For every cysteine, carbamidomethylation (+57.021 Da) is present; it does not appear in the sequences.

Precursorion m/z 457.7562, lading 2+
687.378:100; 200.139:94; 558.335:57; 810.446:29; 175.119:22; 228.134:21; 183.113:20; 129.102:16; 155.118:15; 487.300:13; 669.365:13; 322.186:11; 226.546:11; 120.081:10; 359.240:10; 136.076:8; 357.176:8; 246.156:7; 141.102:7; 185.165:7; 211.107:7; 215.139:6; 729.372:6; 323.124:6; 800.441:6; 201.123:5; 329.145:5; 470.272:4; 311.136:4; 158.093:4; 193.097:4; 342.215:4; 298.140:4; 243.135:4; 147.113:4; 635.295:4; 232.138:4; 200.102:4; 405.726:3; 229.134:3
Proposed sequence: NLEAQLAR
Confidence: 99%
Modified residues: none
Error: -0.3 ppm
Explained intensity: 66%
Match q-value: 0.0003
Protein: Phosphate acyltransferase (plsX, H9UCB5)
Precursor neutral mass: 913.498 Da
Peak annotations:
- y1-17, 158.093
- y1, 175.119
- int. AQ, 200.102
- a2, 200.139
- b2-17, 211.107
- int. LE-28, 215.139
- b2, 228.134
- int. LE, 243.135
- y2, 246.156
- int. EAQ-18, 311.136
- int. EAQ, 329.145
- y3-17, 342.215
- b3, 357.176
- y3, 359.240
- y4-17, 470.272
- y4, 487.300
- y5, 558.335
- y6, 687.378

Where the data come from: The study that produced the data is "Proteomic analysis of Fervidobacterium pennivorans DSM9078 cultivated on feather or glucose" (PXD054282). Organism of origin: Fervidobacterium pennivorans DSM 9078. Sample conditions: strain: DSM 9078; genome: CP003260. Enzymatic digestion was performed using trypsin. Data were collected on Orbitrap Exploris 480.